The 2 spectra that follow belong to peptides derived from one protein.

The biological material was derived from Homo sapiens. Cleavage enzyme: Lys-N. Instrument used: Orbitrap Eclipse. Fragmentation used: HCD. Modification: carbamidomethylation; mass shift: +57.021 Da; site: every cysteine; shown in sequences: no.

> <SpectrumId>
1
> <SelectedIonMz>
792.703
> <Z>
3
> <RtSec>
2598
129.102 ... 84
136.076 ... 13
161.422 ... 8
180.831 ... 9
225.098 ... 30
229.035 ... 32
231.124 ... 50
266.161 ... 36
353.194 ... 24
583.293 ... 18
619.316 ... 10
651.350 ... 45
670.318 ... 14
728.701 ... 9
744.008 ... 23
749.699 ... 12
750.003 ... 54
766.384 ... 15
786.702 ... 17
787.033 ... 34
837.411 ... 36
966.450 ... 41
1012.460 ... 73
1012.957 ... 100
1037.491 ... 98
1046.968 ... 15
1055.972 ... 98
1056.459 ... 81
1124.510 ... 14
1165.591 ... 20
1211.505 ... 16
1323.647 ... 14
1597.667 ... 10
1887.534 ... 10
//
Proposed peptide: KHSPTEDEESAKAEADAYIRE, 99%
Peak identities: imm Y at 136.076, internal HS at 225.098, b2 at 266.161, b3 at 353.194, y10^2 at 583.293, y5 at 651.350, b12^2 at 670.318, y20^3 at 750.003, y6 at 766.384, p-H2O^3 at 786.702, p-NH3^3 at 787.033, y7 at 837.411, y8 at 966.450, y18^2 at 1012.460, y18^2 isotope at 1012.957, y9 at 1037.491, y19-H2O^2 at 1046.968, y19^2 at 1055.972, y20^2 at 1124.510, y10 at 1165.591, b11 at 1211.505, y12 at 1323.647

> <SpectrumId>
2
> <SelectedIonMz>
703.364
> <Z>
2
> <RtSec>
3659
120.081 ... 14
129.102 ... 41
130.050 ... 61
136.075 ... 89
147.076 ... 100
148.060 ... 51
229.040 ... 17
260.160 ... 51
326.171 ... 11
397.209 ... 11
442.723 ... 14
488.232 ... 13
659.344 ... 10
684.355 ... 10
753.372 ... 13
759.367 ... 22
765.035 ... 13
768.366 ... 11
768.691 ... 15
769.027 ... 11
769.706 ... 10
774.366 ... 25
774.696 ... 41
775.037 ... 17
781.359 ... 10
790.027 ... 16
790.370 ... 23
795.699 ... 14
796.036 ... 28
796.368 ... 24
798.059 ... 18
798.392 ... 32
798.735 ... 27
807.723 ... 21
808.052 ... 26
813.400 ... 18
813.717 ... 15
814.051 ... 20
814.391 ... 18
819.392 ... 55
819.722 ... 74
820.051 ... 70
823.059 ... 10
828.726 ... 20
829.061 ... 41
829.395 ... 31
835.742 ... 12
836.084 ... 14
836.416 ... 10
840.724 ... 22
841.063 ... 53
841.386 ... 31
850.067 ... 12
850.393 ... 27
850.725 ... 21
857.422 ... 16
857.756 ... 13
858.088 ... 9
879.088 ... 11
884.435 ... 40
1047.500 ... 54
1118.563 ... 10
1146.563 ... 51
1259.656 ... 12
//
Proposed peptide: KETEPVEAYVIQ, 99%
Peak identities: y1-NH3 at 130.050, imm Y at 136.075, y1 at 147.076, y2 at 260.160, internal EPV at 326.171, internal PVEA at 397.209, b8^2 at 442.723, b4 at 488.232, internal PVEAYV at 659.344, b6 at 684.355, b7-NH3 at 796.368, b7 at 813.400, b8 at 884.435, b9 at 1047.500, b10 at 1146.563, b11 at 1259.656

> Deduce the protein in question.
Microtubule-associated protein 1B (MAP1B, P46821).